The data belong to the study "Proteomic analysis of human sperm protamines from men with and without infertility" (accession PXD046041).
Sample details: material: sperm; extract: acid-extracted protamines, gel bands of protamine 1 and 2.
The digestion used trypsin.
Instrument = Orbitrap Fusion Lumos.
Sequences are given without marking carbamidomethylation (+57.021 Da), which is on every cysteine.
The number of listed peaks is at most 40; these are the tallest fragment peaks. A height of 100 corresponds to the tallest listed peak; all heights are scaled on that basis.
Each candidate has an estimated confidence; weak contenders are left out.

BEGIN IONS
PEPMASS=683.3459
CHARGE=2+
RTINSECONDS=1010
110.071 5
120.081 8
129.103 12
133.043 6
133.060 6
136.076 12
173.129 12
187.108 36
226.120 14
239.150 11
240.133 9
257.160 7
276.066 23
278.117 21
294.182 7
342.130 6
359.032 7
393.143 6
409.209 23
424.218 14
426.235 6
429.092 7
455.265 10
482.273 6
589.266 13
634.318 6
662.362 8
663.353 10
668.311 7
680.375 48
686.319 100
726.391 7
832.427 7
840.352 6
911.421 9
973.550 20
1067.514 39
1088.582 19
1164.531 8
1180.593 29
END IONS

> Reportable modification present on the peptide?
Nope.

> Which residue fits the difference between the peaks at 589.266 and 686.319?
Gap of 97.053 observed, consistent with residue mass 97.053 for proline (P).

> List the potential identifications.
KQPTPQPPVDCV 0.99

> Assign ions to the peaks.
C(cam) immonium 133.043
internal-QP 226.120
b2-H2O 239.150
b2-NH3 240.133
b2 257.160
internal-DC 276.066
y2 278.117
internal-PPV 294.182
y3 393.143
internal-PPVD 409.209
internal-QPTP 424.218
b4 455.265
y5 589.266
internal-PQPPVD 634.318
b6-H2O 662.362
b6-NH3 663.353
y6-H2O 668.311
b6 680.375
y6 686.319
y8 911.421
b9 973.550
b10 1088.582

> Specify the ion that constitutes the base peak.
m/z 686.319, ion y6, the last 6 residues (PPVDCV), charge 1+.

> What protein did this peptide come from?
Loricrin (LORICRIN, P23490), residues 6 to 17.

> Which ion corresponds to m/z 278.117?
The peak at m/z 278.117 comes from y2, that is, the last 2 residues (CV), charge 1+.

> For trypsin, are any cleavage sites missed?
1; cleavage was missed after K1.